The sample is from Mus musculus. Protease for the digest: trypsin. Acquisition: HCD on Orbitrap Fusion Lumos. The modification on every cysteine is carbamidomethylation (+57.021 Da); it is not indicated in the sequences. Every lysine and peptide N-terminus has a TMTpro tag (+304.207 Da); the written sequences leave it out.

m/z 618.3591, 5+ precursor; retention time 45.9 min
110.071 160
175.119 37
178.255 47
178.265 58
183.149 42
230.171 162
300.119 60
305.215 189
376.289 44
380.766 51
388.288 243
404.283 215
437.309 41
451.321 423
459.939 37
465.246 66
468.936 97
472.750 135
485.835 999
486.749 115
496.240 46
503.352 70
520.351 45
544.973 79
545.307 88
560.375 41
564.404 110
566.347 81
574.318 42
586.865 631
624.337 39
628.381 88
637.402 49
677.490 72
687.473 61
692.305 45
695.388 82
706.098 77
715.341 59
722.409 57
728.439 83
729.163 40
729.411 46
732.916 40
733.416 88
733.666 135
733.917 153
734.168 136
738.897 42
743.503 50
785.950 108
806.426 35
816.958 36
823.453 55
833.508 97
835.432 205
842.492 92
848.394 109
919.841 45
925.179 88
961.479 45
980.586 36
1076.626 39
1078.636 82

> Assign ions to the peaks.
451.32 y1, 566.35 y2, 695.39 y3, 823.45 y4, 628.38 y5^2, 728.44 y7^2, 785.95 y8^2, 842.49 y9^2, 706.10 y10^3, 404.28 b1, 503.35 b2, 560.38 b3, 835.43 b5, 486.75 b6^2, 468.94 b7^3, 816.96 b9^2, 544.97 b9^3, 806.43 y4-NH3, 376.29 a1, 110.07 H immonium, 305.22 intact tag, 545.31 b9^3+i

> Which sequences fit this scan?
VVGCDHKLDSIKQEDK
Match confidence: 0.99
Alternatives: none

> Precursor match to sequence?
The theoretical value, m/z 618.3581, yields a relative error of +1.6 ppm.

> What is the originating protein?
Papilin (Papln, Q9EPX2), residues 157 to 172.

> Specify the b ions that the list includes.
b1, b2, b3, b5, b6, b7 and b9.